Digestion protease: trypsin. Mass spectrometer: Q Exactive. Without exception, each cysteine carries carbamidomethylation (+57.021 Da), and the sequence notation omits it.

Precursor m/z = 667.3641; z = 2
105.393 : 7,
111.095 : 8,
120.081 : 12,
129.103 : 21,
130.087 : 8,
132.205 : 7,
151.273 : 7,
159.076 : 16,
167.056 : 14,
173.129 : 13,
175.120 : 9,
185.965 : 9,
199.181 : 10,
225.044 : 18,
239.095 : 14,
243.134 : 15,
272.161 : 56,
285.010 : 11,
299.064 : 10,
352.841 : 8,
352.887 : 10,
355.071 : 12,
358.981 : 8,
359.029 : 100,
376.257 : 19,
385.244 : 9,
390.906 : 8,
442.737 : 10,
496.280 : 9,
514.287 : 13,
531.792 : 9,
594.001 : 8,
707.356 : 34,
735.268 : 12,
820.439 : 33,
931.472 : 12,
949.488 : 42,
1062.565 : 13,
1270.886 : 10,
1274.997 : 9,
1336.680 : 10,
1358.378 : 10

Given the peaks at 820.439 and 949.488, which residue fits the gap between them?
Subtraction gives 129.049, which matches the residue mass of glutamate (E) (129.043).

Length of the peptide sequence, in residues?
Number of residues: 12.

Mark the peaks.
129.103 [y1-H2O] | 130.087 [y1-NH3] | 159.076 [b2] | 243.134 [internal-LE] | 272.161 [b3] | 376.257 [y3] | 385.244 [b4] | 496.280 [b5-H2O] | 514.287 [b5] | 531.792 [y9++] | 707.356 [y6] | 820.439 [y7] | 931.472 [y8-H2O] | 949.488 [y8] | 1062.565 [y9]

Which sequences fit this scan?
TGLLEISEDKTK
ID confidence: very strong, 99%

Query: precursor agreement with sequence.
The calculated m/z equals 667.3641; accordingly, the error equals 0.0 ppm.

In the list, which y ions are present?
y3, y6, y7, y8 and y9.

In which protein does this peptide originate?
Small RNA binding exonuclease protection factor La (ssb, A0A8C4IQ95), residues 75 to 86.